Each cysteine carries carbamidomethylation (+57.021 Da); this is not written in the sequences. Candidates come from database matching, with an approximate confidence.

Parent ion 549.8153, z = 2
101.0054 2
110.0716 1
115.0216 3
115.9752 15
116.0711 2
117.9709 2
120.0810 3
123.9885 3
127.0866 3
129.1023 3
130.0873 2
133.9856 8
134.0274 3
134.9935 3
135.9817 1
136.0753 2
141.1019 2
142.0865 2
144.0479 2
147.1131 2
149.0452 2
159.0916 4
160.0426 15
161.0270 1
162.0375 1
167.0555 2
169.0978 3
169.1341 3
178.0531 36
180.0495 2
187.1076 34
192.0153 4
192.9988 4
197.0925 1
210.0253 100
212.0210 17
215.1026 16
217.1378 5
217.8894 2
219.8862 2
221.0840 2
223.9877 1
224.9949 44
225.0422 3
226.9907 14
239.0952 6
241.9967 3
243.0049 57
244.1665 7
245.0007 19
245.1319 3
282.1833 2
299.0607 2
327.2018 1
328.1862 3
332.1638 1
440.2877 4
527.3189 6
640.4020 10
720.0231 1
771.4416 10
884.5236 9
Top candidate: DVLMISLT[Dehydrated]PK
Chance of being right: 0.80
Also possible: DVLMIS[Dehydrated]LTPK (prob. 0.05)
Measured neutral mass: 1097.616 Da
Ion assignments (best match):
y1-H2O	129.1023
y1-NH3	130.0873
y1	147.1131
a2	187.1076
b2-H2O	197.0925
b2	215.1026
y2	244.1665
y3	327.2018
b3	328.1862
y4	440.2877
y5	527.3189
y6	640.4020
y7	771.4416
y8	884.5236

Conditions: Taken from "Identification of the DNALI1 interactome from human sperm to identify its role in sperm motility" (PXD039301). The sample comes from Homo sapiens. Recorded for this sample: material: sperm; treatment: anti-DNALI1 immunoprecipitation; extract: immunoprecipitate, in-gel digest. The proteins were cleaved with trypsin. MS instrument: Orbitrap Fusion. Peaks come from MaxQuant's processed lists, in which most multiply charged fragments are given as 1+.